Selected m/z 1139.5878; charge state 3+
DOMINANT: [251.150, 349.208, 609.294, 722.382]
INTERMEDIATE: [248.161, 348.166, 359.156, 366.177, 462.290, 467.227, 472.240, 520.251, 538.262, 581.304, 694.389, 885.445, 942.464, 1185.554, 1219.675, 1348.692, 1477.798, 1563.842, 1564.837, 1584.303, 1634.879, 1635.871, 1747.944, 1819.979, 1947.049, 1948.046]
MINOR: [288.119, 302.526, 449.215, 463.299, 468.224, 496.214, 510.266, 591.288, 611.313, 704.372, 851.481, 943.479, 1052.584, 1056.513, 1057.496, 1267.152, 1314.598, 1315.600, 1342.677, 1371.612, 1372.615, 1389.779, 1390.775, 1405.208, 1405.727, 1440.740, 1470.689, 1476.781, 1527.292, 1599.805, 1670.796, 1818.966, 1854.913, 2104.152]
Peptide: HIDTAAIYGNEEGVGAAIASSGIPRDELFITTK [0.99]
PTMs: none; Error: +4.6 ppm; Explained intensity: 84%; Cleavages seen: 24 of 32; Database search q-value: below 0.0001; Neutral mass: 3415.742 Da; Residues whose order the peaks leave open: H1-I2, G15-A16, G22-I23, P24-D26, E27-F29, T32-K33
Explained peaks: 248.161 y2+, 251.150 b2+, 288.119 internal DTA, 348.166 b3-H2O+, 349.208 y3+, 359.156 internal DTAA, 366.177 b3+, 449.215 b4-H2O+, 462.290 y4+, 467.227 b4+, 510.266 a5+, 520.251 b5-H2O+, 538.262 b5+, 581.304 a6+, 591.288 b6-H2O+, 609.294 b6+, 611.313 internal PRDEL, 694.389 a7+, 704.372 b7-H2O+, 722.382 b7+, 851.481 y7+, 885.445 b8+, 942.464 b9+, 1056.513 b10+, 1185.554 b11+, 1219.675 y10+, 1314.598 b12+, 1315.600 b12+ 13C, 1371.612 b13+, 1389.779 y12+, 1470.689 b14+, 1476.781 y13+, 1563.842 y14+, 1564.837 y14+ 13C, 1634.879 y15+, 1635.871 y15+ 13C, 1747.944 y16+, 1818.966 y17+, 1819.979 y17+ 13C, 1947.049 y19+, 1948.046 y19+ 13C

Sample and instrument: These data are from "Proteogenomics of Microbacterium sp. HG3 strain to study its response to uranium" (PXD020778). Source species: Microbacterium sp. The sample: strain: HG3. Enzyme: trypsin. Which instrument? Q Exactive HF.